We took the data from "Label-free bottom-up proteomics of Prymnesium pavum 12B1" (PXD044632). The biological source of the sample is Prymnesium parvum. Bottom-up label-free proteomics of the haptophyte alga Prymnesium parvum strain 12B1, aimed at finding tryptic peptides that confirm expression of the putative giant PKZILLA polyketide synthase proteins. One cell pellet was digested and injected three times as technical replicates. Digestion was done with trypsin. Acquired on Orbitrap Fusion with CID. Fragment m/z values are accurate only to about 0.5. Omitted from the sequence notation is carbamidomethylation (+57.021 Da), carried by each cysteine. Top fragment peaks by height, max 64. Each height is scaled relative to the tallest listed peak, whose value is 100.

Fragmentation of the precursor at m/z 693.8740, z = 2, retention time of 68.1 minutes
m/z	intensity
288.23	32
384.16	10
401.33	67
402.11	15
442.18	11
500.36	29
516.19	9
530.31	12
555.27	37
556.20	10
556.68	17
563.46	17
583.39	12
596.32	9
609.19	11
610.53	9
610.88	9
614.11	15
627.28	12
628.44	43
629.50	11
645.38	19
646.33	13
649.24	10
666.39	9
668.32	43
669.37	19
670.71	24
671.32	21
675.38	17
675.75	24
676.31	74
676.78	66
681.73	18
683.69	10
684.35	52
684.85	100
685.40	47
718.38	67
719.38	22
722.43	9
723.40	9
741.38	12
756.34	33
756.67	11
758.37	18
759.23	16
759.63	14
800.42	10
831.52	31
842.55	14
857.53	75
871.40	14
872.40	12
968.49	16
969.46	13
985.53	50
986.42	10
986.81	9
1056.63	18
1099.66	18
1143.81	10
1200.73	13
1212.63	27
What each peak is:
mz,ion
288.23,y2
384.16,b4-H2O
401.33,y3
500.36,y4
530.31,b5
628.44,y5
629.50,y5 13C
684.85,parent-H2O^2
741.38,b7-H2O
756.34,y6
857.53,y7
968.49,b9-H2O
985.53,y8
1056.63,y9
1099.66,b10
1200.73,y11
1212.63,b11
Best match: WGSAQTQQVILR
Certainty: confident
Matched intensity: 37%
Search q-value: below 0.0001
Protein: Myosin motor domain-containing protein (AB1Y20_003988, A0AB34J8H1)
Residues whose order the peaks leave open: G2-S3